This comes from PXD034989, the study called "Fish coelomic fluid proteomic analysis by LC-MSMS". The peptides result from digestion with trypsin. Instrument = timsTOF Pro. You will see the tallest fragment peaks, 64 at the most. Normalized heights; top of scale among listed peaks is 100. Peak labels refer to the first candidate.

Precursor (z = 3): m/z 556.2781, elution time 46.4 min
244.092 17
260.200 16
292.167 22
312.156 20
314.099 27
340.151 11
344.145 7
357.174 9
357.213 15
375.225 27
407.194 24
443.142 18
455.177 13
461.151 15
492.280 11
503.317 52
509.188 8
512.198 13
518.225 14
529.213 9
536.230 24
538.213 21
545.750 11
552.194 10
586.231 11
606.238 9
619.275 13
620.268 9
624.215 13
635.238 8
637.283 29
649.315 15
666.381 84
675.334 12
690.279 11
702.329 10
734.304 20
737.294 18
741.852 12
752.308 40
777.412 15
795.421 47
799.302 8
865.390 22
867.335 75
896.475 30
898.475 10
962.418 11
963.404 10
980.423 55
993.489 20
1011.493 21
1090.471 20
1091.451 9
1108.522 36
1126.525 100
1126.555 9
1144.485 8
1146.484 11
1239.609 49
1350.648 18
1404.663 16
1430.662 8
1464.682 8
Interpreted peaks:
m/z 1126.525: y(9)
m/z 666.381: y(5)
m/z 503.317: y(4)
m/z 1239.609: y(10)
m/z 795.421: y(6)
m/z 1108.522: y(9)-H2O
m/z 896.475: y(7)
m/z 375.225: y(3)
m/z 407.194: YKD internal
m/z 292.167: YK internal
m/z 1011.493: y(8)
m/z 993.489: y(8)-H2O
m/z 1350.648: y(11)-NH3
m/z 244.092: DQ internal
m/z 260.200: y(2)
m/z 777.412: y(6)-H2O
m/z 461.151: DDTE internal
m/z 357.213: y(3)-H2O
m/z 741.852: y(12)++
m/z 675.334: y(11)-H2O++
m/z 1146.484: b(10)-H2O
m/z 357.174: LDQ internal
m/z 509.188: DTEY internal
m/z 1464.682: y(12)-H2O
m/z 344.145: LDD internal
Putative peptide: ALDQLDDTEYKDLK
Posterior probability: 0.99
Molecular formula: C72H115N17O28; Calculated monoisotopic mass: 1665.8097 Da; Mass error: +1.6 ppm; Explained intensity: 50%; Cleavages seen: 10 of 13; Protein match: Apolipoprotein A-Ib (apoa1b, A0A8C9ZIM2); Residues: 48-61; Measured neutral mass: 1665.812 Da